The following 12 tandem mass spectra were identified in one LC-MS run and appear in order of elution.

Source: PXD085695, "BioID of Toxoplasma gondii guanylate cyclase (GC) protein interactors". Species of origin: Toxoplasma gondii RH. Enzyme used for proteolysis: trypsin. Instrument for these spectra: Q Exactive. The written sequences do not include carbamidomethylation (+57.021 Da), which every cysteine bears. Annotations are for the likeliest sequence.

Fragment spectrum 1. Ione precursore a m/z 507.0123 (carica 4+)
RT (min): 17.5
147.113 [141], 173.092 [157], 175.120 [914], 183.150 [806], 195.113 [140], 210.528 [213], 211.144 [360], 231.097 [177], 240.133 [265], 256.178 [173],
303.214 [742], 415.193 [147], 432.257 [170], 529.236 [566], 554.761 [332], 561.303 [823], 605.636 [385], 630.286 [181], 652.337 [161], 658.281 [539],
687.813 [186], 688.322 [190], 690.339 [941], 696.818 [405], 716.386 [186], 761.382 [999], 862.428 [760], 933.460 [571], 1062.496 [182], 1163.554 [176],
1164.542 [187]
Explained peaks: y1 +R 175.120, y2 +K 303.214, y3 +E 432.257, y4 +E 561.303, y5 +E 690.339, y6 +A 761.382, y7 +T 862.428, y8 +A 933.460, y9 +E 1062.496, y10 +T 1163.554, y16³⁺ 605.636, b2 +LP 211.144, b7-H2O 716.386, a2 183.150, int(AT) 173.092, int(PP) 195.113, int(TE) 231.097, int(PPNSQK) 652.337
First choice: LPPPNSQKTEATAEEEKR
Certainty: 0.99
Formula: C85H141N25O32
Precursor error: +1.3 ppm
Bonds covered: 11 of 17
Precursor neutral mass: 2024.020 Da

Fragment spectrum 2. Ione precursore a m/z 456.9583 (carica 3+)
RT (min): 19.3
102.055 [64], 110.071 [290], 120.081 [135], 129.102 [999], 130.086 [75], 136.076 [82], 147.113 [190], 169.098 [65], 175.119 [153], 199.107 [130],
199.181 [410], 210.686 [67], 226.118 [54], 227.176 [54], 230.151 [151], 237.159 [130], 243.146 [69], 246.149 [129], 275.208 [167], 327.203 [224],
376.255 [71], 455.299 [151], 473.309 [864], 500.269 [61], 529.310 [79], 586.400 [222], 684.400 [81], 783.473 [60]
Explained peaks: y1 +K 147.113, y2 +K 275.208, y3 +T 376.255, y4 +P 473.309, y4²⁺ 237.159, y5 +I 586.400, b2 +II 227.176, b6 684.400, b7 +V 783.473, y1-H2O 129.102, y1-NH3 130.086, y4-H2O 455.299, a2 199.181, int(PT) 199.107, int(TK) 230.151, int(NK) 243.146, int(PTK) 327.203
First choice: IINKNTVIPTKK
Certainty: 0.99
Formula: C62H113N17O17
Precursor error: +2.2 ppm
Bonds covered: 7 of 11
Precursor neutral mass: 1367.853 Da

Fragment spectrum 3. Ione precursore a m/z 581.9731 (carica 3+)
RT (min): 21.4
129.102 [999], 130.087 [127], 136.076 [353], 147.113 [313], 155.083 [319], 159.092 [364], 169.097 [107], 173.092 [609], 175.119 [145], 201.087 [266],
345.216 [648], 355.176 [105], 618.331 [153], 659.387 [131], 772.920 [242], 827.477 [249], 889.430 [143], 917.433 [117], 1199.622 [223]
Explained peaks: y1 +K 147.113, y3 +PT 345.216, y5 +WK 659.387, y7 +PA 827.477, b2 +AE 201.087, b9 917.433, y1-H2O 129.102, y1-NH3 130.087, a2 173.092, int(PA) 169.097, int(PAW) 355.176, Imm-W 159.092
First choice: AETSRPSTSPAWKPTK
Certainty: 0.90
Formula: C76H122N22O25
Precursor error: +1.3 ppm
Bonds covered: 5 of 15
Precursor neutral mass: 1742.897 Da

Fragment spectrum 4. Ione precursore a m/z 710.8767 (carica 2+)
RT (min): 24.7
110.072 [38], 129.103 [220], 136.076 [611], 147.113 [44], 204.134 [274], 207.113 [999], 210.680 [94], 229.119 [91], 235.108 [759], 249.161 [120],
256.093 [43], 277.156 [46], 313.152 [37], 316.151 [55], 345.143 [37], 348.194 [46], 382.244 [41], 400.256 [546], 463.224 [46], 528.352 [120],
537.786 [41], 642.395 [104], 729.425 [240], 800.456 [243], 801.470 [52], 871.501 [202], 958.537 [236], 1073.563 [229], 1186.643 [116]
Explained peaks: y1 +K 147.113, y2 +G 204.134, y4 +PV 400.256, y5 +K 528.352, y6 +N 642.395, y7 +S 729.425, y8 +A 800.456, y9 +A 871.501, y10 +S 958.537, y11 +D 1073.563, y12 +L 1186.643, b2 +AY 235.108, b3 +L 348.194, b4 +D 463.224, y1-H2O 129.103, y4-H2O 382.244, a2 207.113, int(LD) 229.119, int(YL-CO) 249.161, int(YL) 277.156, int(LDS) 316.151, int(DSAA) 345.143, Imm-Y 136.076
First choice: AYLDSAASNKPVGK
Certainty: 0.99
Formula: C62H101N17O21
Precursor error: +2.1 ppm
Bonds covered: 11 of 13
Precursor neutral mass: 1419.739 Da

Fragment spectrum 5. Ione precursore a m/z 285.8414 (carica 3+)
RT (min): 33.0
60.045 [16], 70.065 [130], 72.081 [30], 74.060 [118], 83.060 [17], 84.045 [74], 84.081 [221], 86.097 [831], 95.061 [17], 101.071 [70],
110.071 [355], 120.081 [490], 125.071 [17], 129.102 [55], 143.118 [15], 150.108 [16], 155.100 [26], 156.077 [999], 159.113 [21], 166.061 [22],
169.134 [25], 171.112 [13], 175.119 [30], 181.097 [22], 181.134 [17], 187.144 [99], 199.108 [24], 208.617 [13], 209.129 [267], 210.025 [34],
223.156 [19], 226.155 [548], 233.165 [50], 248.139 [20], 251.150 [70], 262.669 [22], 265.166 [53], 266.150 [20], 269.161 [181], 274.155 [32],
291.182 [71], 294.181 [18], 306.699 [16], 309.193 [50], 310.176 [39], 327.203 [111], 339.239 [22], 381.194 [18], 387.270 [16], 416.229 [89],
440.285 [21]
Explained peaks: y1 +H 156.077, y2 +L 269.161, y3 +F 416.229, y3²⁺ 208.617, b2 +KP 226.155, b3 +T 327.203, b4 +L 440.285, b5²⁺ +F 294.181, y2-H2O 251.150, b2-NH3 209.129, b3-H2O 309.193, b3-NH3 310.176, b3-H2O²⁺ 155.100, int(PT-CO) 171.112, int(PT-H2O) 181.097, int(PT) 199.108, Imm-P 70.065, Imm-T 74.060, Imm-K-NH3 84.081, Imm-L/I 86.097, Imm-H 110.071, Imm-F 120.081
First choice: KPTLFLH
Certainty: 0.98
Formula: C42H66N10O9
Precursor error: +1.1 ppm
Bonds covered: 5 of 6
Precursor neutral mass: 854.502 Da

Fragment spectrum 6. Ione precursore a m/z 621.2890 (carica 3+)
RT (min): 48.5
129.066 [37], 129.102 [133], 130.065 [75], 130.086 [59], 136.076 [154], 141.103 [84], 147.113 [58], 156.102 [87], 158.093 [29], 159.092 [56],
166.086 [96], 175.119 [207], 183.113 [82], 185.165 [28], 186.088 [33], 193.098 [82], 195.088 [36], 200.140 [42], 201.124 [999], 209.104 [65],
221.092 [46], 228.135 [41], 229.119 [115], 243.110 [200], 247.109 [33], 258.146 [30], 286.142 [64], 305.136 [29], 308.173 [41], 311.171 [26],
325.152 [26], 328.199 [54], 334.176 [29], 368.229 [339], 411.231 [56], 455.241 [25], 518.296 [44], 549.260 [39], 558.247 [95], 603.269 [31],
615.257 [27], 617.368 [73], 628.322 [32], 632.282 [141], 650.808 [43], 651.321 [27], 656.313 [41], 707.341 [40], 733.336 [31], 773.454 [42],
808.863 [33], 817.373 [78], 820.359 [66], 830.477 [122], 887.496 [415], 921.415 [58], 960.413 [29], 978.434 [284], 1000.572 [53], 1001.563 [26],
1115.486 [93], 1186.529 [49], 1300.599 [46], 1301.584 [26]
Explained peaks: y1 +R 175.119, y5 632.282, y6 +T 733.336, y7 +S 820.359, y8 +T 921.415, y9 +G 978.434, y10 +H 1115.486, y10²⁺ 558.247, y11 +A 1186.529, y13²⁺ +IN 707.341, y15²⁺ +GY 817.373, b2 +DI 229.119, b3 +G 286.142, y1-NH3 158.093, y5-NH3 615.257, y9-H2O 960.413, y15-NH3²⁺ 808.863, a2 201.124, a3 258.146, int(NA) 186.088, int(GY-CO) 193.098, int(HG) 195.088, int(IN-CO) 200.140, int(AH) 209.104, int(GY) 221.092, int(IN) 228.135, int(IGY) 334.176, Imm-Y 136.076
First choice: DIGYINAHGTSTPMNDR
Certainty: 0.99
Formula: C77H120N24O28S
Precursor error: +1.5 ppm
Bonds covered: 11 of 16
Precursor neutral mass: 1860.845 Da

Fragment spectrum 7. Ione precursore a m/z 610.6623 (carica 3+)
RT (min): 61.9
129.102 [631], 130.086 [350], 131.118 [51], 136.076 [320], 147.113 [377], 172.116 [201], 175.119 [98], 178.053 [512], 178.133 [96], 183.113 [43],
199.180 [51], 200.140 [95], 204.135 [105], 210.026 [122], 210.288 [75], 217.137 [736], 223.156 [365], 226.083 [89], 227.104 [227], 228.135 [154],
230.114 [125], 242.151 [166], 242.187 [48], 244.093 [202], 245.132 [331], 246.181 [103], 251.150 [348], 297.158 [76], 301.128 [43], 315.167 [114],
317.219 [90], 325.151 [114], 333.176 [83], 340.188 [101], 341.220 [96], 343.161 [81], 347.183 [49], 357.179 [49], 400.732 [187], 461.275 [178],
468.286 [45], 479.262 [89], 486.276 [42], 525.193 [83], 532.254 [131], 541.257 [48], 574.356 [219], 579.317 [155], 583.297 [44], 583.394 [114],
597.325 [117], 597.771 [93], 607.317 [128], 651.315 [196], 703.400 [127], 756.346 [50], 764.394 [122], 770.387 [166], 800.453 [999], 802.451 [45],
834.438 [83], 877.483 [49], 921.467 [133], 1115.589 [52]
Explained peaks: y1 +K 147.113, y2 +G 204.135, y3 +E 333.176, y4 +K 461.275, y5 +I 574.356, y6 +E 703.400, y7 +P 800.453, y7²⁺ 400.732, y10 +DSI 1115.589, b2 +ML 245.132, b4 +IQ 486.276, y1-H2O 129.102, y1-NH3 130.086, y3-H2O 315.167, a2 217.137, int(IPE) 340.188, int(PEIK) 468.286, int(PEIKE) 597.325
First choice: MLIQTQDSIPEIKEGK
Certainty: 0.99
Formula: C79H136N20O27S
Precursor error: +2.5 ppm
Bonds covered: 10 of 15
Precursor neutral mass: 1828.965 Da
Likely interfering peptide: HLNLEYHSSMIADAVK (3+, m/z 609.97): y2 246.181, b2 251.150, y3 317.219, b5 607.317, b6 770.387, y8 834.438, y9 921.467

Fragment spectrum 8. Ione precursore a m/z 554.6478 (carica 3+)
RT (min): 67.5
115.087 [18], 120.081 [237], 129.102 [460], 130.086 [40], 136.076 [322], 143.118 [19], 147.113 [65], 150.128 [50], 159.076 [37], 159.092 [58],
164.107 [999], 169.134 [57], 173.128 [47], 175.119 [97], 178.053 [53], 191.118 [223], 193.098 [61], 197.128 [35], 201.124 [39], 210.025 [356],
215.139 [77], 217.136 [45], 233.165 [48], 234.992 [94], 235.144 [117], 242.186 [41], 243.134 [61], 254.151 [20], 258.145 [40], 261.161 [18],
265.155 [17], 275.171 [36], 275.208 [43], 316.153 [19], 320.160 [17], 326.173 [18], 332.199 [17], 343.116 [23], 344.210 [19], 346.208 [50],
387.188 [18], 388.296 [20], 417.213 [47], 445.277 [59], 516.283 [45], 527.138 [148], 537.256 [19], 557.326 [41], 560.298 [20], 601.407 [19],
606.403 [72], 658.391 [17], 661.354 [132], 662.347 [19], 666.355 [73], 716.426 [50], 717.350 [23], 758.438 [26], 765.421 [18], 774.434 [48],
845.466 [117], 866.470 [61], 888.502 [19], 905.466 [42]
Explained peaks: y1 +K 147.113, y2 +Q 275.171, y3 +A 346.208, y4 +V 445.277, y5 +D 560.298, y6 +T 661.354, y7 +I 774.434, y8 +M 905.466, y12²⁺ 662.347, b2 +IK 242.186, b6 658.391, b8 +VM 888.502, y1-H2O 129.102, y1-NH3 130.086, y2-NH3 258.145, Imm-Y 136.076
First choice: IKPVGYVMITDVAQK
Certainty: 0.99
Formula: C76H128N18O21S
Precursor error: -0.4 ppm
Bonds covered: 11 of 14
Precursor neutral mass: 1660.922 Da

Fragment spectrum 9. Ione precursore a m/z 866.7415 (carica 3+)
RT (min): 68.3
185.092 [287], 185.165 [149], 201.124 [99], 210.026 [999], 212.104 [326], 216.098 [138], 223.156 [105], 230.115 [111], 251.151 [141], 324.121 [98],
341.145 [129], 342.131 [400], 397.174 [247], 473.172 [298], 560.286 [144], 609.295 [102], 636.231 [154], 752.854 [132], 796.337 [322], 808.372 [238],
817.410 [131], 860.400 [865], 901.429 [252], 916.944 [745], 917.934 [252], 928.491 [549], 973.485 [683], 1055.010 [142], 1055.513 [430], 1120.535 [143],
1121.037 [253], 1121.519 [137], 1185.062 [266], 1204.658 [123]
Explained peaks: y10²⁺ 609.295, y13²⁺ +ASE 752.854, y15²⁺ +SQ 860.400, y16²⁺ +L 916.944, y17²⁺ +L 973.485, y18²⁺ +Y 1055.010, y19²⁺ +M 1120.535, y20²⁺ +E 1185.062, b2 +QT 230.115, y14-NH3²⁺ 808.372, b2-H2O 212.104, b3-H2O 341.145, b3-NH3 342.131, b4-NH3 473.172, b5-NH3 636.231, int(LS) 201.124, int(SQ) 216.098, y19²⁺ 13C 1121.037
First choice: QTEMYLLSQASEEEQTRAEQAR
Certainty: 0.90
Formula: C106H172N32O42S
Precursor error: -0.0 ppm
Bonds covered: 8 of 21
Precursor neutral mass: 2597.203 Da

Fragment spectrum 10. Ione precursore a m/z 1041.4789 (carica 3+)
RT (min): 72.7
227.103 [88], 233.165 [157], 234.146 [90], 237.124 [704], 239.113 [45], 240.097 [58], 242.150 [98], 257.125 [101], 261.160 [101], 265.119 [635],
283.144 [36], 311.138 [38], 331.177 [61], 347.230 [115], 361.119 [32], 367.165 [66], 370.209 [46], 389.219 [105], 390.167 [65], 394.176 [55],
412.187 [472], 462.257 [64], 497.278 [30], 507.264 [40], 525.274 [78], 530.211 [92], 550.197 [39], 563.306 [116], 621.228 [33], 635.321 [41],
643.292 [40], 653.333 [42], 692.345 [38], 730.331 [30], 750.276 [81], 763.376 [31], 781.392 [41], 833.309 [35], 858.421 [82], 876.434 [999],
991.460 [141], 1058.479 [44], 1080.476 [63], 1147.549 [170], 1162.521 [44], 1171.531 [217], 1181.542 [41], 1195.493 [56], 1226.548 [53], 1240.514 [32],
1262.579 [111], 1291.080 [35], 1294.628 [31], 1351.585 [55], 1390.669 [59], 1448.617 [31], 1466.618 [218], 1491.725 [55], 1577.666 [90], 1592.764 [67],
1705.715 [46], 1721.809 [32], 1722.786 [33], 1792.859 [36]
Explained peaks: y2 +SK 234.146, y3 +L 347.230, y4 +D 462.257, y5 +T 563.306, y6 +E 692.345, y8 +PS 876.434, y9 +D 991.460, y11 +GV 1147.549, y12 +D 1262.579, y13 +K 1390.669, y14 +T 1491.725, y15 +T 1592.764, y16 +E 1721.809, y17 +A 1792.859, y19²⁺ +YC 1058.479, y21²⁺ +PE 1171.531, b2 +TY 265.119, b3 +F 412.187, b4 +L 525.274, b5 +Q 653.333, b6 +Q 781.392, y8-H2O 858.421, y21-H2O²⁺ 1162.521, y22-H2O²⁺ 1226.548, y23-NH3²⁺ 1291.080, b3-H2O 394.176, b4-H2O 507.264, b5-H2O 635.321, b6-H2O 763.376, a2 237.124, a4 497.278, int(PE) 227.103, int(FL-CO) 233.165, int(LQ) 242.150, int(QQ) 257.125, int(FL) 261.160, int(YF-CO) 283.144, int(YF) 311.138, int(CAE) 361.119, int(LQQ) 370.209, int(FLQ) 389.219, int(PEY) 390.167, int(PSETD) 530.211, int(PEYC) 550.197, int(PSETDL) 643.292, int(PEYCAE) 750.276
First choice: TYFLQQPEYCAETTKDGVDPSETDLSK
Certainty: 0.99
Formula: C135H204N32O51S
Precursor error: +2.4 ppm
Bonds covered: 20 of 26
Precursor neutral mass: 3121.415 Da

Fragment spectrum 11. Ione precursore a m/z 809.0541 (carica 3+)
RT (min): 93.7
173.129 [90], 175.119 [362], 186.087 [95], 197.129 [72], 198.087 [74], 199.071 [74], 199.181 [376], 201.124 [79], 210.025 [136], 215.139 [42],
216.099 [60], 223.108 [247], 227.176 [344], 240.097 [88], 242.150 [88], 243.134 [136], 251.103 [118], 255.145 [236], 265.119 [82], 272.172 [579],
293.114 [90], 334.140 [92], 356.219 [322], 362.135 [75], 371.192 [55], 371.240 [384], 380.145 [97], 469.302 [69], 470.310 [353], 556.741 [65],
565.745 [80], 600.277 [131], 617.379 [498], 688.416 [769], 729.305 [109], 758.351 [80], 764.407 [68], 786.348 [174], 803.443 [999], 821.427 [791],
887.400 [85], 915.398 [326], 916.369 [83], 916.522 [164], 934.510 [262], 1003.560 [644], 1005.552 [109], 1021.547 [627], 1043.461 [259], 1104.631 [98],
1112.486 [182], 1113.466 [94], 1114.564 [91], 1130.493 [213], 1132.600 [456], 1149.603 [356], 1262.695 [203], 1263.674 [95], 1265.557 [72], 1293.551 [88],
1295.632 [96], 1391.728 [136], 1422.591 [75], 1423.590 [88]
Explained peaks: y1 +R 175.119, y2 +P 272.172, y3 +V 371.240, y4 +V 470.310, y5 +F 617.379, y6 +A 688.416, y7 +D 803.443, y8 +L 916.522, y9 +S 1003.560, y10 +E 1132.600, b2 +GQ 186.087, b5 +ERE 600.277, b6 +W 786.348, b7 +E 915.398, b8 +Q 1043.461, b9 +S 1130.493, b9²⁺ 565.745, b10 +Y 1293.551, b11 +E 1422.591, y2-NH3 255.145, b9-H2O 1112.486, b9-NH3 1113.466, b9-H2O²⁺ 556.741, a7 887.400, a10 1265.557, int(SL-CO) 173.129, int(VP) 197.129, int(QS-H2O) 198.087, int(SL) 201.124, int(QS) 216.099, int(SY-CO) 223.108, int(SY) 251.103, int(YE-CO) 265.119, int(YE) 293.114, int(DAF) 334.140, int(SYE-H2O) 362.135, int(SYE) 380.145, b11 13C 1423.590
First choice: GQEREWEQSYESLDAFVVPR
Certainty: 0.99
Formula: C107H157N29O36
Precursor error: +2.4 ppm
Bonds covered: 16 of 19
Precursor neutral mass: 2424.140 Da

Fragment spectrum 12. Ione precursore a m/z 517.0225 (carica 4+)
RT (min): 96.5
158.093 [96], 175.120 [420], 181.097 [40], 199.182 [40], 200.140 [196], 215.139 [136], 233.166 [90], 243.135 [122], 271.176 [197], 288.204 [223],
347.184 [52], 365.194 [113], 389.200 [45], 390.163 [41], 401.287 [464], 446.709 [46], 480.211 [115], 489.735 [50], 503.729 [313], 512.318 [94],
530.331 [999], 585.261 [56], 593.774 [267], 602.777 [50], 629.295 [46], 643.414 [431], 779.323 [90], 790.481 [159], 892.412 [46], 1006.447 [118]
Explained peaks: y1 +R 175.120, y2 +L 288.204, y3 +I 401.287, y4 +E 530.331, y5 +L 643.414, y6 +F 790.481, b3 +NLH 365.194, b8 892.412, b8²⁺ 446.709, b9 +N 1006.447, b9²⁺ 503.729, b11²⁺ +PT 602.777, y1-NH3 158.093, y2-NH3 271.176, y4-H2O 512.318, b3-H2O 347.184, b11-H2O²⁺ 593.774, b12-H2O²⁺ 629.295, a2 200.140, int(LE-CO) 215.139, int(LE) 243.135
First choice: NLHGFAHDNPTAFLEILR
Certainty: 0.99
Formula: C94H141N27O26
Precursor error: +3.3 ppm
Bonds covered: 10 of 17
Precursor neutral mass: 2064.061 Da